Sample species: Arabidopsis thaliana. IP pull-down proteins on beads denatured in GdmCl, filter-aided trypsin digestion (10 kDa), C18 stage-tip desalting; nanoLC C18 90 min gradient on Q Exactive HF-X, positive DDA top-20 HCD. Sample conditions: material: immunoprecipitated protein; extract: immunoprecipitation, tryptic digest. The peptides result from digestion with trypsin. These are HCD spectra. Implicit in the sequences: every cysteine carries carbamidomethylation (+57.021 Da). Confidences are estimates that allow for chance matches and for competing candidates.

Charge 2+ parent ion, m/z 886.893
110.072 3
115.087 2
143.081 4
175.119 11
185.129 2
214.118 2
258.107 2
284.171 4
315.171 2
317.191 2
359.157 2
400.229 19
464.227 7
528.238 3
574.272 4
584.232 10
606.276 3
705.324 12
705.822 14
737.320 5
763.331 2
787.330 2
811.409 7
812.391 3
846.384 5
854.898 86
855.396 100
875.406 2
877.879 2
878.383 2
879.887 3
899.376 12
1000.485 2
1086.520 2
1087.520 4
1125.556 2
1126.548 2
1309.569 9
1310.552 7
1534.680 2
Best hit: IADFDLSNQAPDM[Oxidation]AAR plus a sodium ion in place of a proton (+21.982 Da), site not determined
How sure: tentative
Identified fragments:
175.12  y1
317.19  y3
464.23  y4
875.41  y8
737.32  y13++
185.13  b2
584.23  b5
1309.57  b12
400.23  y4-CH4SO
811.41  y8-CH4SO
1125.56  y11-CH4SO
705.32  y13-CH4SO++
1534.68  b15-CH4SO
854.90  p-CH4SO++
877.88  p-H2O++
878.38  p-NH3++
705.82  y13-CH4SO++ isotope
855.40  p-CH4SO++ isotope